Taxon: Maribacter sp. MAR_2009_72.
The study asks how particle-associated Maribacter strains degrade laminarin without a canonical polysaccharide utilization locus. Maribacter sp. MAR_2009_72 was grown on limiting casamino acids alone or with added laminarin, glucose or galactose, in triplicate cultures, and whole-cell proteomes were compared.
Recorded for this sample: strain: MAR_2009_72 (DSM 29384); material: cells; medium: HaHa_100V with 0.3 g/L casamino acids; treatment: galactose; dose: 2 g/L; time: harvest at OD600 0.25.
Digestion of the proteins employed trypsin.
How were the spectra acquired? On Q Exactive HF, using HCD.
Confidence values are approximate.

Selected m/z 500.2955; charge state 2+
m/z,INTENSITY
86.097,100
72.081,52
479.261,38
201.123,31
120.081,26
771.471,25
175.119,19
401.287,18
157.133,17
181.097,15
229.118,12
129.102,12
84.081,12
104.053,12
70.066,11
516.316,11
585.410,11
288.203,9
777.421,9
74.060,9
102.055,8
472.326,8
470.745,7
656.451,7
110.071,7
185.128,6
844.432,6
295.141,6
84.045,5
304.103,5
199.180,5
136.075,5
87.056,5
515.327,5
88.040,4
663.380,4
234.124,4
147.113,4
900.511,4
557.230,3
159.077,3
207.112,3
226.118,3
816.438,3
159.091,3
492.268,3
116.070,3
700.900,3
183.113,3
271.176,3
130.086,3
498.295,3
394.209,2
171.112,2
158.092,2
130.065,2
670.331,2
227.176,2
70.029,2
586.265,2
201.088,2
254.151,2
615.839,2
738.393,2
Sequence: VEN[+0.9840]ALAILR
Conf.: 0.99
Formula: C44H78N12O14
Cleavages seen: 8 of 8
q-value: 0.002
Order not shown by the fragments: none
Assignments: 175.119: y1 | 288.203: y2 | 401.287: y3 | 472.326: y4 | 585.410: y5 | 656.451: y6 | 771.471: y7 | 900.511: y8 | 229.118: b2 | 158.092: y1-NH3 | 271.176: y2-NH3 | 201.123: a2 | 157.133: int(AL-CO) | 185.128: int(AL) | 199.180: int(IL-CO) | 227.176: int(IL) | 72.081: imm(V) | 84.045: imm(E-H2O) | 86.097: imm(L/I) | 102.055: imm(E)